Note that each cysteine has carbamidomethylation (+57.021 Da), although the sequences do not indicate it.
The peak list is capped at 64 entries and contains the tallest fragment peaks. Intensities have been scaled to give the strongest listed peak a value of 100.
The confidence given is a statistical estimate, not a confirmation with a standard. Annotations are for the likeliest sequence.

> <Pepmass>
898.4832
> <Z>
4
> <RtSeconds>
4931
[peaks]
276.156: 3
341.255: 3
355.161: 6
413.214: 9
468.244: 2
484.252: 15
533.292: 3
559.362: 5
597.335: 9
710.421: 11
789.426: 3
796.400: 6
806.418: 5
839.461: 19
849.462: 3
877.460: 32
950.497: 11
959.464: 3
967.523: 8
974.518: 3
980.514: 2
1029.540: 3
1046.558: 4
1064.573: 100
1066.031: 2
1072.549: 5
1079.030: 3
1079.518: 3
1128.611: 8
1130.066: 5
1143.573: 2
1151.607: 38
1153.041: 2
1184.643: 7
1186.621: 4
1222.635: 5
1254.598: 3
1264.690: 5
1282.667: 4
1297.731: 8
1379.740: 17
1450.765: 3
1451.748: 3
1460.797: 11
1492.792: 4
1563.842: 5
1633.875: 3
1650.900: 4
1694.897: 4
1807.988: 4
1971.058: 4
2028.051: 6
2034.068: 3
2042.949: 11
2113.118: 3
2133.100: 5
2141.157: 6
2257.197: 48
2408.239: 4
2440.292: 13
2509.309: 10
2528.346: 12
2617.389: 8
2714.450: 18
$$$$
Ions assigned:
276.156: y2 +EK
413.214: y3 +H
484.252: y4 +A
597.335: y5 +I
710.421: y6 +L
839.461: y7 +E
967.523: y8 +Q
1064.573: y9 +P
1151.607: y10 +S
1222.635: y11 +A
1450.765: y13 +DL
1563.842: y14 +I
2034.068: y18
2617.389: y23
2714.450: y24 +P
341.255: b3 +KVI
559.362: b5 +FA
806.418: b7 +SC
877.460: b8 +A
974.518: b9 +P
1184.643: b11 +PI
1297.731: b12 +I
1460.797: b13 +Y
1694.897: b15 +PH
1807.988: b16 +I
1971.058: b17 +Y
2028.051: b18 +G
2141.157: b19 +I
1128.611: b20++ +D
2440.292: b22 +LA
950.497: y8-NH3
1046.558: y9-H2O
2113.118: y19-H2O
2509.309: b23-H2O
849.462: a8
355.161: PQE internal
468.244: PQEL internal
Likeliest peptide: KVIFASCAPPIIYPHIYGIDLASPQELIAHEK (99%)
Modifications: only the fixed ones | Chemical formula: C168H260N40O45S | Error: +0.8 ppm | Intensity explained: 71% | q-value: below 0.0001 | Observed mass: 3589.904 Da

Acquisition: The sample was obtained from Sordaria macrospora. Recorded for this sample: strain: R19027 (wild type); genotype: wild type; genome: PRJNA391581; material: mycelium; time: 7 days; medium: BMM liquid medium; method: trypsin digestion, pH 8. The digest was prepared with trypsin.